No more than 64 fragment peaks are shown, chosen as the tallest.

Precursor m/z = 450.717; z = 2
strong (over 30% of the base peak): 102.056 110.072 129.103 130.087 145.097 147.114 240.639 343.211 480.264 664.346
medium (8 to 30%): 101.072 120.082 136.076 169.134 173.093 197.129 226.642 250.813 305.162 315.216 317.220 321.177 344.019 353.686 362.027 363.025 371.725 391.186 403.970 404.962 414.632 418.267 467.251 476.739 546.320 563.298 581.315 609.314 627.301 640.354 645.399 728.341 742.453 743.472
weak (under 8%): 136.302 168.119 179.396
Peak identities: 480.264 [y4] | 627.301 [y5 +M[Oxidation]] | 728.341 [y6 +T] | 173.093 [b2 +TA] | 305.162 [y2-NH3] | 563.298 [y5-CH4SO] | 664.346 [y6-CH4SO] | 391.186 [y7-H2O++] | 145.097 [a2] | 120.082 [immonium F]
Plausible peptides:
1. TATM[Oxidation]SAFR (confidence 0.90)
Elemental formula: C37H61N11O13S
Cleavages seen: 3 of 7
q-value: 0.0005
From protein: Elongation factor G, mitochondrial (MEF1, P25039)
Location: 647-654
Taxon: Saccharomyces cerevisiae
Stretches of unproven order: T1-A2, S5-R8
Apparently also in the isolation window: RSVHEPVQTGLK (3+), giving 147.114 [y1] | 317.220 [y3] | 343.211 [b3] | 418.267 [y4] | 609.314 [b5]

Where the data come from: The sample was prepared from Saccharomyces cerevisiae. Sample conditions: material: mitochondria; genotype: fmp40 deletion; method: Orbitrap Exploris 480, DDA positive mode. Digestion enzyme: trypsin. MS2 fragmentation method: HCD.